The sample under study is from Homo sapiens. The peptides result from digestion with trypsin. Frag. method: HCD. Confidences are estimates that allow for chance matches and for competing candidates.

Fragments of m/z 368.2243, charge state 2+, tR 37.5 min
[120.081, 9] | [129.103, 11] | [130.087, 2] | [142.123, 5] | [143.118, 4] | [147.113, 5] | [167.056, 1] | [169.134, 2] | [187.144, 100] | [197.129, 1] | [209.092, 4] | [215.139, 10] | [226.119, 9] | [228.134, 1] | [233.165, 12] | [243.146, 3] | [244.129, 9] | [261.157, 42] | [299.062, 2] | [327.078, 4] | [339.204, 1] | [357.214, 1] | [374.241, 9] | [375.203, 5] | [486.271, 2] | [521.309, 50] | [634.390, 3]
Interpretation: TIFLNK, secure, 98%
PTMs: none
Formula: C35H58N8O9
Calculated monoisotopic mass: 734.4327 Da
Fragment ions:
m/z 120.081: Imm-F
m/z 129.103: y1-18
m/z 130.087: y1-17
m/z 147.113: y1
m/z 187.144: a2
m/z 197.129: b2-18
m/z 215.139: b2
m/z 228.134: int(LN)
m/z 243.146: y2-18
m/z 244.129: y2-17
m/z 261.157: y2
m/z 357.214: y3-17
m/z 374.241: y3
m/z 375.203: int(FLN)
m/z 521.309: y4
m/z 634.390: y5